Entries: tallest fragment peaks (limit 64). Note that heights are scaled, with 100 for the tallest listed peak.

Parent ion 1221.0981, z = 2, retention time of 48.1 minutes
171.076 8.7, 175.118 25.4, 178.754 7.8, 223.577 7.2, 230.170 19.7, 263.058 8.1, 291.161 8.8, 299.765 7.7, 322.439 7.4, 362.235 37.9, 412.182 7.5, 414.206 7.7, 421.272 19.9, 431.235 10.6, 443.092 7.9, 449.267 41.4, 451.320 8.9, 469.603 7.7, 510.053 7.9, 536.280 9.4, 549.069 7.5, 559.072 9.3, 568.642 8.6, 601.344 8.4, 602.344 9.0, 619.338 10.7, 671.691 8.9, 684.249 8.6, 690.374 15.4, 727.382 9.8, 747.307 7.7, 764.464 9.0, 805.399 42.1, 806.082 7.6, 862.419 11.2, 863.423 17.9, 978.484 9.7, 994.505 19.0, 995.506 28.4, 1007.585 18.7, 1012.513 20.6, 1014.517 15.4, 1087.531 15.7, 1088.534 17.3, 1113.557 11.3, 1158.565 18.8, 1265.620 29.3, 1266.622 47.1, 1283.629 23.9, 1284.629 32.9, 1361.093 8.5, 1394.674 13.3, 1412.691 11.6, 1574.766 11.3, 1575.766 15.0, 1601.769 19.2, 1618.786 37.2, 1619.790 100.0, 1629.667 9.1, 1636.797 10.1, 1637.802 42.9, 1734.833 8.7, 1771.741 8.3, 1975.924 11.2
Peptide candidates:
1) [TMTpro]-GSP[Oxidation]GADGPAGAP[Oxidation]GTP[Oxidation]GP[Oxidation]QGIAGQR (75%)
Measured neutral mass: 2440.182 Da
Matched peaks: internal P[Oxidation]G = 171.076, y1 = 175.118, b1 = 362.235, internal P[Oxidation]GP[Oxidation]Q = 412.182, y4-NH3 = 414.206, a2 = 421.272, y4 = 431.235, b2 = 449.267, y6 = 601.344, b4 = 619.338, b5 = 690.374, b6 = 805.399, b7 = 862.419, y10 = 1012.513, b10 = 1087.531, b10 13C = 1088.534, y11 = 1113.557, b11 = 1158.565, y13-H2O = 1265.620, y13 = 1283.629, y13 13C = 1284.629, y18-H2O = 1618.786, y18 = 1636.797

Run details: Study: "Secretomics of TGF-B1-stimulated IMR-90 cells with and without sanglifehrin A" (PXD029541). In terms of species, the sample is from Homo sapiens. Conditions of this sample: strain: IMR-90; material: lung fibroblast culture supernatant (secretome); method: TMT multiplexed, Orbitrap Fusion Lumos; extract: tryptic peptides. Digestion enzyme: trypsin.